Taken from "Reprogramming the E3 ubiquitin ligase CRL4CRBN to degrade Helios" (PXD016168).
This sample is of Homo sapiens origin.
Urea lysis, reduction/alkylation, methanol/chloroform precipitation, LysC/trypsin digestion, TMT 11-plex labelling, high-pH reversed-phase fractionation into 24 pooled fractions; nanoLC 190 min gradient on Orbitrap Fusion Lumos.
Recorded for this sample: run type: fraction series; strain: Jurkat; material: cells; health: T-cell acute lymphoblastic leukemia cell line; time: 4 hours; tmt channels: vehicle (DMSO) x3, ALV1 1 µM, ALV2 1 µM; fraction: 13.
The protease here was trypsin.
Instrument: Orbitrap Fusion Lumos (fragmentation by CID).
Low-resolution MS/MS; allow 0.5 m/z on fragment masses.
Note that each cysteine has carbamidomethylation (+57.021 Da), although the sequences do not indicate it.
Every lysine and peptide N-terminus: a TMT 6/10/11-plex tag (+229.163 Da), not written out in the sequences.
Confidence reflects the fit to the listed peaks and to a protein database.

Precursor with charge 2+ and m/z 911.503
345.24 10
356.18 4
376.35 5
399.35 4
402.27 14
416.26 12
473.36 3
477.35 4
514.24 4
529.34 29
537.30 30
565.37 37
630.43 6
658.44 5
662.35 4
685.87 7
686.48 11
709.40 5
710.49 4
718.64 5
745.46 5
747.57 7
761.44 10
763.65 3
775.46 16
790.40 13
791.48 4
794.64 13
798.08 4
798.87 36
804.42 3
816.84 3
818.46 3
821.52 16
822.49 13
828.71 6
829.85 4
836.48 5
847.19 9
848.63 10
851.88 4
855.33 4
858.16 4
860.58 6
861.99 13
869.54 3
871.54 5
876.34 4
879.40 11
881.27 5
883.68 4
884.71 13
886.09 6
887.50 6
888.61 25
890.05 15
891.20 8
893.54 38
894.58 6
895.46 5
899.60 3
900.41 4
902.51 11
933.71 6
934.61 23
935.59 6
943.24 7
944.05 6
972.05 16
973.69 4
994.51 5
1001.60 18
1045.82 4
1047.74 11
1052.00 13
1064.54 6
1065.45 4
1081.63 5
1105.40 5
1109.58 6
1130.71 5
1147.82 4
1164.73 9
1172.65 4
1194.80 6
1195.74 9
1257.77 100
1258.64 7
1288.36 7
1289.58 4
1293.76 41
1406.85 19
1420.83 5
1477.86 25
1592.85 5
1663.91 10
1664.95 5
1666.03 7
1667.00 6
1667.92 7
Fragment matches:
345.24  b1
399.35  y4-NH3
402.27  b2
416.26  y4
529.34  y5
537.30  a3
565.37  b3
658.44  y6
662.35  b4
747.57  a5
775.46  b5
804.42  y7-NH3
821.52  y7
860.58  a6
888.61  b6
902.51  parent-H2O++
934.61  y8
935.59  y8 isotope
973.69  a7
1001.60  b7
1047.74  y9
1164.73  b8
1257.77  y11
1258.64  y11 isotope
1293.76  b9
1406.85  b10
1420.83  y12
1477.86  y13
Peptide: DGYPIILYEIPSGR
Reliability: 99%
PTMs: only the fixed ones; Molecular formula: C82[13C]4H133N18[15N]O24; Calculated monoisotopic mass: 1820.9875 Da; Matched intensity: 49%; Cleavages seen: 10 of 13; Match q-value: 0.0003; Protein's organism: Homo sapiens; Stretches of unproven order: P11-R14